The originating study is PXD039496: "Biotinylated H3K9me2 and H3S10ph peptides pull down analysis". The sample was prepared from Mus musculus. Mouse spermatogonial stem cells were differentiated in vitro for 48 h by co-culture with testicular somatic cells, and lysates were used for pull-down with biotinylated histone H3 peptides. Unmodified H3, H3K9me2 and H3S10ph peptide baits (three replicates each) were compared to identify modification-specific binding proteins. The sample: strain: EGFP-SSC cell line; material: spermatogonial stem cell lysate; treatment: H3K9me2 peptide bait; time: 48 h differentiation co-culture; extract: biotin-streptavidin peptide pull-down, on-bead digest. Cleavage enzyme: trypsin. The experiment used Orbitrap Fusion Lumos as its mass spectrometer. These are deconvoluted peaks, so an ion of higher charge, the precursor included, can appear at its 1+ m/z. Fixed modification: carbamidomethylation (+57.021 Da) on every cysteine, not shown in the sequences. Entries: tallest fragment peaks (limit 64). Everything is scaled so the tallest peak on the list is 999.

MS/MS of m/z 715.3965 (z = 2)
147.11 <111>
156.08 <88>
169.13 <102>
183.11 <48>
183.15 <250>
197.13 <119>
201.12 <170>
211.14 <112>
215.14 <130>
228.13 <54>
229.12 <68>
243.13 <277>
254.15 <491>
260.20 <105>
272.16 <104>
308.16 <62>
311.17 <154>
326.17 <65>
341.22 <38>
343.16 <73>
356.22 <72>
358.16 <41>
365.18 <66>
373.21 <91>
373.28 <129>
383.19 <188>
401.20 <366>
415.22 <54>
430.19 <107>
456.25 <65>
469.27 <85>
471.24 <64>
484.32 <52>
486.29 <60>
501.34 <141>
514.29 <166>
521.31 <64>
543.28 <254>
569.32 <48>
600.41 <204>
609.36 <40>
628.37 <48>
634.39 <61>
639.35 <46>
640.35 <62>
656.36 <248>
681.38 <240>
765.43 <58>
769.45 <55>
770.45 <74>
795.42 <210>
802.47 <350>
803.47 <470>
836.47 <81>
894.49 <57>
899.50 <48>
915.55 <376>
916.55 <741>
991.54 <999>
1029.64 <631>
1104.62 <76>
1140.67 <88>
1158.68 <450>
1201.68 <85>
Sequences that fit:
- EVPLPVNPILMAH	0.99
Monoisotopic mass: 1428.7799 Da
Bond coverage: 9 of 12
From protein: WD repeat-containing protein 3 (Wdr3, Q8BHB4)
Position in protein: 786-798
Neutral mass: 1428.778 Da
Peak labels:
| m/z | ion |
|---|---|
| 156.08 | y1+ |
| 201.12 | a2+ |
| 229.12 | b2+ |
| 308.16 | b3-H2O+ |
| 311.17 | int PVN |
| 326.17 | b3+ |
| 358.16 | y3+ |
| 471.24 | y4+ |
| 521.31 | int PLPVN |
| 634.39 | int PVNPIL |
| 681.38 | y6+ |
| 795.42 | y7+ |
| 894.49 | y8+ |
| 991.54 | y9+ |
| 1104.62 | y10+ |
| 1201.68 | y11+ |